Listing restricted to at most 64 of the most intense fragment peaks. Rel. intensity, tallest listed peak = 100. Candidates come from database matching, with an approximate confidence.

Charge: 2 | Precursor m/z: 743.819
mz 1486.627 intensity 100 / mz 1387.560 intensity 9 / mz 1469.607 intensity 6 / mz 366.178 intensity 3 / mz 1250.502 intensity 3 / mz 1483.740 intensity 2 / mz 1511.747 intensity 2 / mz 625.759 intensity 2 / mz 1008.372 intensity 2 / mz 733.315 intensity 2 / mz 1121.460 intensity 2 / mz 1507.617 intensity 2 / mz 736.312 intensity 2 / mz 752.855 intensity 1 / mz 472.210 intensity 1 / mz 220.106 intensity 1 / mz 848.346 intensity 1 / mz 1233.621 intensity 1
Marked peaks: 366.178 b3; 472.210 y3; 625.759 y9(2+); 733.315 y5; 736.312 b6-H2O; 848.346 y6; 1008.372 y7; 1121.460 y8; 1250.502 y9; 1387.560 y10; 1486.627 precursor
Proposed sequence: VHELC[Carbamidomethyl]DNFC[Carbamidomethyl]HR
Match probability: 99%
Molecular formula: C61H91N21O19S2; Calculated mass: 1485.6242 Da; Explained intensity: 88%; Order not fixed by the main ion series: N7-F8, C9-R11

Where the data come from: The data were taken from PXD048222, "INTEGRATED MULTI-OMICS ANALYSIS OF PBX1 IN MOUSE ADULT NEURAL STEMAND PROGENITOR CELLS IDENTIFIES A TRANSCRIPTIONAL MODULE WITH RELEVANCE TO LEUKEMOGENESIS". This sample is of Mus musculus origin. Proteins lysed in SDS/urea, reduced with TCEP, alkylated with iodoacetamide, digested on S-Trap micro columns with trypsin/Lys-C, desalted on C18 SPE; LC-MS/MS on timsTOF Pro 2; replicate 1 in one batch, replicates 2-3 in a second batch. The digestion used trypsin. The instrument was timsTOF Pro 2. These are deconvoluted peaks, so an ion of higher charge, the precursor included, can appear at its 1+ m/z.